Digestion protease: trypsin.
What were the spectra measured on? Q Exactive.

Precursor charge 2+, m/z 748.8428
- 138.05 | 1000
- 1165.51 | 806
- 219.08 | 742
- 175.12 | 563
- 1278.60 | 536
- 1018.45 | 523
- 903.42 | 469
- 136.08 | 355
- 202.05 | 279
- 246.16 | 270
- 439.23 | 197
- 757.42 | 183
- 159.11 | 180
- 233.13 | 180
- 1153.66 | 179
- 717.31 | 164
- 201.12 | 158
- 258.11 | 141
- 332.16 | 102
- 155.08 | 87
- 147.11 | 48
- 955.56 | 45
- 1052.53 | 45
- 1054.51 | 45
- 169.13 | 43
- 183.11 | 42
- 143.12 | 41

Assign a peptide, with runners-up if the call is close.
AM[Oxidation]IFDSVYDTYR
Confidence in the match: very strong
Runners-up: -

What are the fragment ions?
136.08 → Imm-Y
155.08 → b2-64
175.12 → y1
219.08 → b2
332.16 → b3
439.23 → y3
717.31 → y5
903.42 → y7
1018.45 → y8
1165.51 → y9
1278.60 → y10

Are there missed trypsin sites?
Zero missed sites.

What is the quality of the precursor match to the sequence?
The m/z should be 748.8399 in theory, so the error is +3.8 ppm.

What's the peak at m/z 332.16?
The signal at m/z 332.16 corresponds to b3, namely the first 3 residues (AMI), charge 1+.

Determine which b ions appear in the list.
b2 and b3.